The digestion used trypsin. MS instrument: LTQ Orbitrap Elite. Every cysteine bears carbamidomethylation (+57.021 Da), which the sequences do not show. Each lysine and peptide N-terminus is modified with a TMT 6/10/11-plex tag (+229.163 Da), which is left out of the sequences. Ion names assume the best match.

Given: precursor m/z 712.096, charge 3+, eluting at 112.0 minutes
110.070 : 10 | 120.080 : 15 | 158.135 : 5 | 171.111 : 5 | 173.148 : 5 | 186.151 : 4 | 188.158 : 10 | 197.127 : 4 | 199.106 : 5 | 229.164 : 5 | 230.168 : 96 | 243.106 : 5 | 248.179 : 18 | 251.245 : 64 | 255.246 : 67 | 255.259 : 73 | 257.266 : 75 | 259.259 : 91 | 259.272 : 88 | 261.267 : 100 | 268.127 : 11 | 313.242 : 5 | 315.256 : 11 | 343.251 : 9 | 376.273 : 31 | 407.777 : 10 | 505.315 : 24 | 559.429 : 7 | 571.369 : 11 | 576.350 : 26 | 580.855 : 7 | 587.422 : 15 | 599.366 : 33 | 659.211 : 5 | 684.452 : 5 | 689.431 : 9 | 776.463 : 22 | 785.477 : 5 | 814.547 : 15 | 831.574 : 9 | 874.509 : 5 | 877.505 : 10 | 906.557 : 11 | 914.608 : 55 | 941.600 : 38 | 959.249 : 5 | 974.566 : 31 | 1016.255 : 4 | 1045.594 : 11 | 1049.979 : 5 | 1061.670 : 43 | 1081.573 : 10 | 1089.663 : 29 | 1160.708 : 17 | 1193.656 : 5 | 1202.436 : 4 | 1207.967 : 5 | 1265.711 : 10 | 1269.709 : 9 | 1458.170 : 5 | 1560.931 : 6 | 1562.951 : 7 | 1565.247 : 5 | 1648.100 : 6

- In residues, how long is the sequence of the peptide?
  13 residues.

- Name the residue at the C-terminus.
  It is lysine (K).

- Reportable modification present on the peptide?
  Modifications to report: none.

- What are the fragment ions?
  376.27 is y1 | 505.32 is y2 | 576.35 is y3 | 689.43 is y4 | 776.46 is y5 | 877.51 is y6 | 974.57 is y7 | 1045.59 is y8 | 587.42 is b1 | 814.55 is b3 | 407.78 is b3^2 | 1089.66 is b5 | 1160.71 is b6 | 580.86 is b6^2 | 559.43 is a1 | 1061.67 is a5 | 120.08 is F immonium | 230.17 is cleaved tag

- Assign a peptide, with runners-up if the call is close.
  KLNQFAPTSLAEK
Confidence: 0.99

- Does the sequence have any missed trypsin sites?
  1, after K1.

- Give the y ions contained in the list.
  y1, y2, y3, y4, y5, y6, y7 and y8.

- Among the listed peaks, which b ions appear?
  b1, b3, b5 and b6.